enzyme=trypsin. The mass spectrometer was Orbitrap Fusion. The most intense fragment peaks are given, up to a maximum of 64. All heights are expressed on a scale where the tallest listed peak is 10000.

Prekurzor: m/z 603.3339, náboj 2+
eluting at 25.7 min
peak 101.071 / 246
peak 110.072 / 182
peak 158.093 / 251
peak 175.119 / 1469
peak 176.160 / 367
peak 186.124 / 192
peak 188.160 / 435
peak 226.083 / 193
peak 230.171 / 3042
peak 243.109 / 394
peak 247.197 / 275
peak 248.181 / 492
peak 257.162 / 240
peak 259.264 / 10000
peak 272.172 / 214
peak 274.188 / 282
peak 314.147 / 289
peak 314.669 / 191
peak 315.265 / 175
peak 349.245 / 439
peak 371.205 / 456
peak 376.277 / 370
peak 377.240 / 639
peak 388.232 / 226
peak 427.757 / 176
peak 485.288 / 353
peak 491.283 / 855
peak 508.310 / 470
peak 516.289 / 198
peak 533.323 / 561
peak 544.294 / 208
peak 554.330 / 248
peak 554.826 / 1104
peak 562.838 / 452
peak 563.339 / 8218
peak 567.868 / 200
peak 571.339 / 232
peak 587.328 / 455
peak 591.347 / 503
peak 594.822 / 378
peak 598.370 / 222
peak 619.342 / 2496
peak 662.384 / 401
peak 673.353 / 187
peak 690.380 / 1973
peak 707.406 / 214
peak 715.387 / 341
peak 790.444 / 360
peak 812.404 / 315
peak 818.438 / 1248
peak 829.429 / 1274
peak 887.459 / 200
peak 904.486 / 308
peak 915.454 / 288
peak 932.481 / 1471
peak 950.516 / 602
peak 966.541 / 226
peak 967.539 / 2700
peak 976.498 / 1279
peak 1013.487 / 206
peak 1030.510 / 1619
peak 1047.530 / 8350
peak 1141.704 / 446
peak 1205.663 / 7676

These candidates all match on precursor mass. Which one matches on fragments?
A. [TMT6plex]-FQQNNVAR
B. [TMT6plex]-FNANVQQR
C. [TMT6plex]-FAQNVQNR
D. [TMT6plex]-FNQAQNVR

D fits best. The b and y ion matches total 3 for A, 5 for B, 5 for C and 13 for D.

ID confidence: confident, 99%
Interpreted peaks: 101.071: immonium Q, 158.093: y1-NH3+, 175.119: y1+, 230.171: whole tag, 257.162: y2-NH3+, 274.188: y2+, 314.147: int NQA, 349.245: a1+, 371.205: y3-NH3+, 377.240: b1+, 388.232: y3+, 491.283: b2+, 516.289: y4+, 587.328: y5+, 591.347: a3+, 594.822: p-NH3++, 619.342: b3+, 662.384: a4+, 673.353: b4-NH3+, 690.380: b4+, 715.387: y6+, 790.444: a5+, 812.404: y7-NH3+, 818.438: b5+, 829.429: y7+, 904.486: a6+, 915.454: b6-NH3+, 932.481: b6+, 1205.663: p+